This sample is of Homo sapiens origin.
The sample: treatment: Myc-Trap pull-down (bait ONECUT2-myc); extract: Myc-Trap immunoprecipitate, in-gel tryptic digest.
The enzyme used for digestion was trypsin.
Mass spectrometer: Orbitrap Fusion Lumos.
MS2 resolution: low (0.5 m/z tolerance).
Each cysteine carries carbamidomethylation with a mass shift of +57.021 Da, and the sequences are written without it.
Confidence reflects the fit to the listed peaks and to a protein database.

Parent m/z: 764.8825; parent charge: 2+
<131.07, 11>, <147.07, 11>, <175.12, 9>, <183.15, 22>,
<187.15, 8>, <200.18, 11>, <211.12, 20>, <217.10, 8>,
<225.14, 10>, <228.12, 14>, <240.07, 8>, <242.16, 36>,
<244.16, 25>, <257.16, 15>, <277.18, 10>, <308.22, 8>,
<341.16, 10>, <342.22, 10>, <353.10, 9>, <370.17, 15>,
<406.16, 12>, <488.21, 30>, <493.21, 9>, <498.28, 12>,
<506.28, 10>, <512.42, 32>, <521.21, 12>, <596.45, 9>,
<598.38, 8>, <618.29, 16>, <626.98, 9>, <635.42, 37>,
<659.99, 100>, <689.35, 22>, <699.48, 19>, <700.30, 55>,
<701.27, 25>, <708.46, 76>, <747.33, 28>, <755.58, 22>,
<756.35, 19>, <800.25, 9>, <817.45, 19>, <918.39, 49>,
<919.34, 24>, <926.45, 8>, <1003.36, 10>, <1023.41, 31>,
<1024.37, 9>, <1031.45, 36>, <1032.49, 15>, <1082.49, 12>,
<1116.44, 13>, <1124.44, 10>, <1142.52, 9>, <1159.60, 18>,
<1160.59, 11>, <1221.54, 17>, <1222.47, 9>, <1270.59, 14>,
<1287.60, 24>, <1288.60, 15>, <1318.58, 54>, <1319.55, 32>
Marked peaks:
175.12  y1 +R
406.16  y3 +AC
521.21  y4 +D
926.45  y9
1023.41  y10 +P
512.42  y10++
1124.44  y11 +T
1221.54  y12 +P
1318.58  y13 +P
659.99  y13++
708.46  y14++ +P
211.12  b2 +LP
308.22  b3 +P
506.28  b5 +PT
700.30  b7 +PP
488.21  b5-H2O
183.15  a2
701.27  b7 isotope
1024.37  y10 isotope
1222.47  y12 isotope
1319.55  y13 isotope
Proposed sequence: LPPPTPPGPPGDACR
Probability correct: 0.99
Chemical formula: C67H105N19O20S
Calculated monoisotopic mass: 1527.7504 Da
Precursor mass error: +0.0 ppm